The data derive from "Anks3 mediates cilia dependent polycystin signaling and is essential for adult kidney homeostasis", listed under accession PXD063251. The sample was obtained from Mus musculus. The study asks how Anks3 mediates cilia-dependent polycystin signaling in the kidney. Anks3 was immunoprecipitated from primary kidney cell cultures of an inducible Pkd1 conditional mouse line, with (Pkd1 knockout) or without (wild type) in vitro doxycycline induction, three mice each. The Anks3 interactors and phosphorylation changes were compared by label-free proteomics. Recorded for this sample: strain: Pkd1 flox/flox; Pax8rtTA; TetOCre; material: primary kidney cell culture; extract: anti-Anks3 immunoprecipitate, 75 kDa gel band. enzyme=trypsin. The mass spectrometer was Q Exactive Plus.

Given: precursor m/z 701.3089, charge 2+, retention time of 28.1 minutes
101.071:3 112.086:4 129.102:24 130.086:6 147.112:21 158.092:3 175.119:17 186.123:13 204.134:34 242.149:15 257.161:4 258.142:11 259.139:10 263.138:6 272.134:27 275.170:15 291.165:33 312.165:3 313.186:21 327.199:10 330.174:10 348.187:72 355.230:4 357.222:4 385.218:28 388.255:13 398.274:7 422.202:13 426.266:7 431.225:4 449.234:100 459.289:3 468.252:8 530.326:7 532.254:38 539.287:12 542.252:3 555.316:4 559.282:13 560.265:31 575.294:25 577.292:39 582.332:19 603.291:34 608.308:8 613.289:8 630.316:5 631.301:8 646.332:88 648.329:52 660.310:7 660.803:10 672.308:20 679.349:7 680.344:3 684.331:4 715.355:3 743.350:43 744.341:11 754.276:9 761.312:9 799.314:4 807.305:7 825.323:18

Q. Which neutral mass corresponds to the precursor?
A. It is 1400.603 Da, since (m/z − 1.00728) × 2 gives that value.

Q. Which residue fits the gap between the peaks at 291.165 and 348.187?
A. The residue mass of glycine (G) is 57.021, which matches the gap of 57.022.

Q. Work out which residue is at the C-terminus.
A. Lysine, i.e. K.

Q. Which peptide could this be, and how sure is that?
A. RDLM(ox)AC(triox)AQTGSGK
Chance of being right: 0.90
Close rivals: -

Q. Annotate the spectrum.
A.
449.23: y5
348.19: y4
648.33: y7
577.29: y6
532.25: b4
603.29: b5
204.13: y2
291.17: y3
560.27: y6-NH3
385.22: b3
272.13: b2
575.29: a5
129.10: y1-H2O
147.11: y1
825.32: b7
559.28: y6-H2O
186.12: y2-H2O
330.17: y4-H2O
631.30: y7-NH3
468.25: b4-CH4SO
807.31: b7-H2O
130.09: y1-NH3
630.32: y7-H2O
431.23: y5-H2O
357.22: a3
112.09: imm. R-NH3
101.07: imm. Q

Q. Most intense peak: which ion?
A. The ion at m/z 449.234 is y5, corresponding to the last 5 residues (TGSGK), charge 1+.

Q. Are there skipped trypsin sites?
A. No cut occurred after R1, so the count is 1.

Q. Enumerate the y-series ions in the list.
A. y1, y2, y3, y4, y5, y6 and y7.

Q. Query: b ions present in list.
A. b2, b3, b4, b5 and b7.